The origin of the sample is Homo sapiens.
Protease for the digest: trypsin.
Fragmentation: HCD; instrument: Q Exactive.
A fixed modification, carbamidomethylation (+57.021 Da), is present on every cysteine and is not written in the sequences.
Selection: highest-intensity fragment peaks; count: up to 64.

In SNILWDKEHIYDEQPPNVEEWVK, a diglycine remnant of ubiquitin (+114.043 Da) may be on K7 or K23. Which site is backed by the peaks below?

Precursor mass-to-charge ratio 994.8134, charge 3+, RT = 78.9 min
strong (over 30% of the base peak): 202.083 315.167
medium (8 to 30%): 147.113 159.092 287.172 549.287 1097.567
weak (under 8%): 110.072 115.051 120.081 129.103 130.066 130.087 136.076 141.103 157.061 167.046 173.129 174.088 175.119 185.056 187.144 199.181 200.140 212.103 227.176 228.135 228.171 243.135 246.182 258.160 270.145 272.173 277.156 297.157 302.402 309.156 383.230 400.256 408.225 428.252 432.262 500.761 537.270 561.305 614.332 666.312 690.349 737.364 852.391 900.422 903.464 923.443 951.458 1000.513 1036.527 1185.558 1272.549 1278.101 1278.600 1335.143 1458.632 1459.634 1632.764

The modification is on K7: SNILWDK[GG]EHIYDEQPPNVEEWVK. Fits K7, not K23: y1 at 147.113, y9²⁺ at 549.287 and y9 at 1097.567.

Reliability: 99%
Marked peaks: 110.072 -> imm(H), 129.103 -> y1-H2O, 130.087 -> y1-NH3, 136.076 -> imm(Y), 147.113 -> y1, 159.092 -> imm(W), 174.088 -> a2, 185.056 -> b2-NH3, 199.181 -> int(IL-CO), 200.140 -> int(NI-CO), 202.083 -> b2, 212.103 -> int(PN), 227.176 -> int(IL), 228.135 -> int(NI), 228.171 -> y2-H2O, 246.182 -> y2, 277.156 -> int(IY), 287.172 -> a3, 297.157 -> b3-H2O, 309.156 -> int(PPN), 315.167 -> b3, 400.256 -> a4, 408.225 -> int(PPNV), 428.252 -> b4, 432.262 -> y3, 500.761 -> y8²⁺, 537.270 -> int(PPNVE), 549.287 -> y9²⁺, 561.305 -> y4, 614.332 -> b5, 666.312 -> int(PPNVEE), 690.349 -> y5, 903.464 -> y7, 1000.513 -> y8, 1097.567 -> y9, 1278.101 -> y19²⁺, 1278.600 -> y19²⁺ M+1, 1632.764 -> y13